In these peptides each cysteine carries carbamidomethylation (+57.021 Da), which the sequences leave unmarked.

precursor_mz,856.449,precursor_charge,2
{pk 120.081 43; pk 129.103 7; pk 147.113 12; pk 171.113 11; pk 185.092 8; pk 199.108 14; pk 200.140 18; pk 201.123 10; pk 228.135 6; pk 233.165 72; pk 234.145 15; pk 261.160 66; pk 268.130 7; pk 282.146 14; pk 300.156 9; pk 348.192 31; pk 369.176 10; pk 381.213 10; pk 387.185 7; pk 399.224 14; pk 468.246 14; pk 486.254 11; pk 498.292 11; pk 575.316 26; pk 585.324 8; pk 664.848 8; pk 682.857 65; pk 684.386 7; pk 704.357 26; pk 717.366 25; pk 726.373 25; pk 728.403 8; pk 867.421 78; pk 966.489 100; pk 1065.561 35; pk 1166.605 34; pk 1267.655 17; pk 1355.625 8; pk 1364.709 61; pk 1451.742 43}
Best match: FLSPTTVVYEGGNLSK (confidence 0.99)
PTMs: none
Monoisotopic mass: 1710.8829 Da
Intensity explained: 92%
Cleavages seen: 11 of 15
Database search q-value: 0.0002
Protein match: Eukaryotic translation initiation factor 3 subunit L (WBGene00110868, A0A2A6B7F0)
Order taken from the database: F1-L2, G11-L14
Labelled peaks:
147.11  y1
234.15  y2
575.32  y6
704.36  y7
867.42  y8
966.49  y9
1065.56  y10
1166.61  y11
1267.66  y12
1364.71  y13
682.86  y13 2+
1451.74  y14
726.37  y14 2+
261.16  b2
348.19  b3
129.10  y1-H2O
717.37  y14-H2O 2+
728.40  b7-H2O
233.17  a2
171.11  int. PT-CO
185.09  int. SP
199.11  int. PT
200.14  int. NL-CO
201.12  int. LS
228.14  int. NL
282.15  int. PTT-H2O
300.16  int. PTT
387.19  int. SPTT
399.22  int. LSPT
498.29  int. PTTVV
120.08  imm F

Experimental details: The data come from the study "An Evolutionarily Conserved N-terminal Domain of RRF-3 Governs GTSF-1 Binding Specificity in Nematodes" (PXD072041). Organisms in this study: Caenorhabditis briggsae and Pristionchus pacificus. Experimental condition: material: whole animals (gravid adults); genotype: wild type; treatment: IgG control (rabbit IgG); time: adult; extract: immunoprecipitation. Proteolysis: trypsin. Acquired on Q Exactive Plus with HCD.